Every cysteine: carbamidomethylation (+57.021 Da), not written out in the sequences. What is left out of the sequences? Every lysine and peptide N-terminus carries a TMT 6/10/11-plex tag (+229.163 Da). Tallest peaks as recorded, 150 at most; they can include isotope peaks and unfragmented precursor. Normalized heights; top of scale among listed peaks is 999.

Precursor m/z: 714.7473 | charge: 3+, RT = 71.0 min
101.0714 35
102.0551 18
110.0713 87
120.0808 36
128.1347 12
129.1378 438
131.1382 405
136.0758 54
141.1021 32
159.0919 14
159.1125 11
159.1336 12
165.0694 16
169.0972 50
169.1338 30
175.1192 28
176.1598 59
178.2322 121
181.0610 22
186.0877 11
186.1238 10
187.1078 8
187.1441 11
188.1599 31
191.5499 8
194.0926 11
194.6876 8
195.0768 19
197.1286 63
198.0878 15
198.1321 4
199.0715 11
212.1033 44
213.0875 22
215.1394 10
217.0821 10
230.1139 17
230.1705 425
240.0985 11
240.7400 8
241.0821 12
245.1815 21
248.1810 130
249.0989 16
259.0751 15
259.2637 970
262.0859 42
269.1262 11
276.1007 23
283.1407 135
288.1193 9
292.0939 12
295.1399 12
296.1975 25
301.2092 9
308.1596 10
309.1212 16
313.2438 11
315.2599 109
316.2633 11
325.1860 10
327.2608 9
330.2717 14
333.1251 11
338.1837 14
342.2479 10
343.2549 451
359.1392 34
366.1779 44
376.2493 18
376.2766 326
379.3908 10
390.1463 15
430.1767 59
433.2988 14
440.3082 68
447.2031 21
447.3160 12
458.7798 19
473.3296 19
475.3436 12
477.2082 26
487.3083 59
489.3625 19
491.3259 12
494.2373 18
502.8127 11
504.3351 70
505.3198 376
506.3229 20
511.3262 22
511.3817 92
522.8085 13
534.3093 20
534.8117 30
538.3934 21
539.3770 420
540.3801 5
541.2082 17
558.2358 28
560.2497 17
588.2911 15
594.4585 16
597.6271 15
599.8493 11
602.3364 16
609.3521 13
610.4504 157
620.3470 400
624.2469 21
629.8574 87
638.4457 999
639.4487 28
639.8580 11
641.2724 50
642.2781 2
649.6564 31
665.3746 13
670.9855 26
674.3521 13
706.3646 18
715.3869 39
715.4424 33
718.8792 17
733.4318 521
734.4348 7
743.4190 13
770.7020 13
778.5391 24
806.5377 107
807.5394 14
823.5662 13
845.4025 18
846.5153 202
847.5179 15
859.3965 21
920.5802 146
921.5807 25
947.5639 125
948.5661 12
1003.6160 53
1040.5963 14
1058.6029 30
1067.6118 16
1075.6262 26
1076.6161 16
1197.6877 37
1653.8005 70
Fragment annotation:
376.2766 → y1 +K
505.3198 → y2 +E
620.3470 → y3 +D
733.4318 → y4 +I
846.5153 → y5 +I
947.5639 → y6 +T
1075.6262 → y7 +Q
343.2549 → b1 +L
440.3082 → b2 +P
539.3770 → b3 +V
638.4457 → b4 +V
806.5377 → b6 +PA
920.5802 → b7 +N
1067.6118 → b8 +M(ox)
487.3083 → y2-H2O
602.3364 → y3-H2O
1058.6029 → y7-NH3
1003.6160 → b8-CH4SO
315.2599 → a1
511.3817 → a3
610.4504 → a4
778.5391 → a6
141.1021 → PA-CO internal
169.0972 → PA internal
169.1338 → PV-CO internal
186.0877 → AN internal
187.1441 → TI-CO internal
197.1286 → PV internal
212.1033 → QT-H2O internal
215.1394 → TI internal
230.1139 → QT internal
262.0859 → NM(ox) internal
276.1007 → M(ox)Q internal
283.1407 → PAN internal
296.1975 → PVV internal
333.1251 → ANM(ox) internal
390.1463 → NM(ox)Q internal
430.1767 → PANM(ox) internal
558.2358 → PANM(ox)Q internal
101.0714 → imm(Q)
102.0551 → imm(E)
230.1705 → whole tag
128.1347 → reporter ion
129.1378 → reporter ion
131.1382 → reporter ion
198.1321 → PV internal isotope
316.2633 → a1 isotope
506.3229 → y2 isotope
540.3801 → b3 isotope
639.4487 → b4 isotope
734.4348 → y4 isotope
807.5394 → b6 isotope
847.5179 → y5 isotope
921.5807 → b7 isotope
948.5661 → y6 isotope
Best hit: LPVVPANM(ox)QTIIDEK
ID confidence: confident, 99%
Other possibilities: none close
Elemental formula: C90[13C]8H166N20[15N]2O28S
Calculated mass: 2141.2172 Da
Explained intensity: 69%
Bond coverage: 13 of 14
Protein: GMP reductase (guaC, O05269)
Taxon: Bacillus subtilis
Residues the ladder does not order: P5-A6

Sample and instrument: The analysed material came from Bacillus subtilis PY79. The sample: strain: PY79; material: mature spores; extract: high pH reversed-phase peptide fraction; fraction: 4. The peptides result from digestion with trypsin. Source instrument: Orbitrap Fusion.